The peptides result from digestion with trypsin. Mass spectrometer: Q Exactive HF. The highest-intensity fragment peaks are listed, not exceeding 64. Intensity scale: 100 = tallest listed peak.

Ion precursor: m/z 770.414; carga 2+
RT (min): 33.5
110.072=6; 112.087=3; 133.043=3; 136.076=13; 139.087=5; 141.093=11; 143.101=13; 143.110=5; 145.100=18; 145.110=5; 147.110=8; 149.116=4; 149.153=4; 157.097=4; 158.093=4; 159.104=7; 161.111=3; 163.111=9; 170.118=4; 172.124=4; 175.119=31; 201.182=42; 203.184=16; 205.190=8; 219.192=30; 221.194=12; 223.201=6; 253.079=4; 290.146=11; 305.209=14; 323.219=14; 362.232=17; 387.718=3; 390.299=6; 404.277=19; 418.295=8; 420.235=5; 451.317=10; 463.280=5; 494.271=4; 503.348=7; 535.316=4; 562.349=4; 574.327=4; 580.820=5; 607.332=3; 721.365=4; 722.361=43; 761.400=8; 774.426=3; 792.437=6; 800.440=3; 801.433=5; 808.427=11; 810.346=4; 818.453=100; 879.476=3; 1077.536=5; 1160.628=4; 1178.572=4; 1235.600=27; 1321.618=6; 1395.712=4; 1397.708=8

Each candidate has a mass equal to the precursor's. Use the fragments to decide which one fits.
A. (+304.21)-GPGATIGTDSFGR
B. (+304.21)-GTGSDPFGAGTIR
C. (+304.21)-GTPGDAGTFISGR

B

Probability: 0.90
Marked peaks: 112.087 -> Imm-R-17, 158.093 -> y1-17, 175.119 -> y1, 362.232 -> b1, 463.280 -> b2, 574.327 -> y6, 607.332 -> b4, 722.361 -> b5, 761.400 -> precursor-18^2, 800.440 -> y8-18, 801.433 -> y8-17, 818.453 -> y8, 1077.536 -> y11, 1178.572 -> y12